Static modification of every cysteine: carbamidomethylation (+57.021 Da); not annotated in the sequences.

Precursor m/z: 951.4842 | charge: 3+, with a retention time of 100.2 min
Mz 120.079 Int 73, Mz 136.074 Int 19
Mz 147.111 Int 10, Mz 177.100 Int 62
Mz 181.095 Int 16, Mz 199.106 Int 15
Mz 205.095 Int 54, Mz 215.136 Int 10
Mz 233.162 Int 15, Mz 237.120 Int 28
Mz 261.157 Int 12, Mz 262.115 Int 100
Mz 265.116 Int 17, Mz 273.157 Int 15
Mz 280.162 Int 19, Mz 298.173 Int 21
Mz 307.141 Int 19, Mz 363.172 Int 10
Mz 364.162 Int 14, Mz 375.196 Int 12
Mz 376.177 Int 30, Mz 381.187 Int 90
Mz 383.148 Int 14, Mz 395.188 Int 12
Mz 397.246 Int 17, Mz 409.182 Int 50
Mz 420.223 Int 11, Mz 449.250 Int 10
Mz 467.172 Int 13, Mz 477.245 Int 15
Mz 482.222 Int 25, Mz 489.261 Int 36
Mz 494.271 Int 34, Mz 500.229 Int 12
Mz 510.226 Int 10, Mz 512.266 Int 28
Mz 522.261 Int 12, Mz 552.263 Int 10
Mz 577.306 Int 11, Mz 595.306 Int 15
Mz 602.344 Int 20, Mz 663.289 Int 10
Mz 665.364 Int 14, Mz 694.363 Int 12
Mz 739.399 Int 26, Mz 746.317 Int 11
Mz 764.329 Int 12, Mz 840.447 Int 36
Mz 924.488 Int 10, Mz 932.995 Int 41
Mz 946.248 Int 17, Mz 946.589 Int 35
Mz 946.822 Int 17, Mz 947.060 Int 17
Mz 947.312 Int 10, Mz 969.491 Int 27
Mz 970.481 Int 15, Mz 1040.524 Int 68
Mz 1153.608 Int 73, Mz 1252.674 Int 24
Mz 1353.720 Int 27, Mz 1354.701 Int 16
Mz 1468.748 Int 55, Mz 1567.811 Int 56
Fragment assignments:
- y1 +K, 147.111
- y3 +ND, 376.177
- y4 +I, 489.261
- y5 +I, 602.344
- y6 +H, 739.399
- y7 +T, 840.447
- y8 +E, 969.491
- y9 +A, 1040.524
- y10 +I, 1153.608
- y10(2+), 577.306
- y11 +V, 1252.674
- y12 +T, 1353.720
- y13 +D, 1468.748
- y14 +V, 1567.811
- y17(2+) +PTV, 932.995
- b2 +GF, 205.095
- b3 +G, 262.115
- b4 +F, 409.182
- b5 +I, 522.261
- y17-17(2+), 924.488
- a2, 177.100
- a4, 381.187
- a5, 494.271
- internal-PT-18, 181.095
- internal-PT, 199.106
- internal-IT, 215.136
- internal-FI-28, 233.162
- internal-TY-28, 237.120
- internal-FI, 261.157
- internal-TY, 265.116
- internal-PTV-18, 280.162
- internal-PTV, 298.173
- internal-TYSD, 467.172
- internal-PTVVD, 512.266
- imm F, 120.079
- imm Y, 136.074
Candidates, best first:
1. GFGFITYSDPTVVDTVIAETHIINDK, 99%
Modified residues: none
Chemical formula: C130H198N30O42
Monoisotopic mass: 2851.4280 Da
Precursor mass error: +1.0 ppm
Intensity explained: 75%
Precursor neutral mass: 2851.431 Da
Order not fixed by the main ion series: G1-F2, T6-D9, P10-V12, N24-D25

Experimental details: Proteins were cut into peptides with trypsin. Acquisition details: instrument Orbitrap Exploris 480, fragmentation HCD.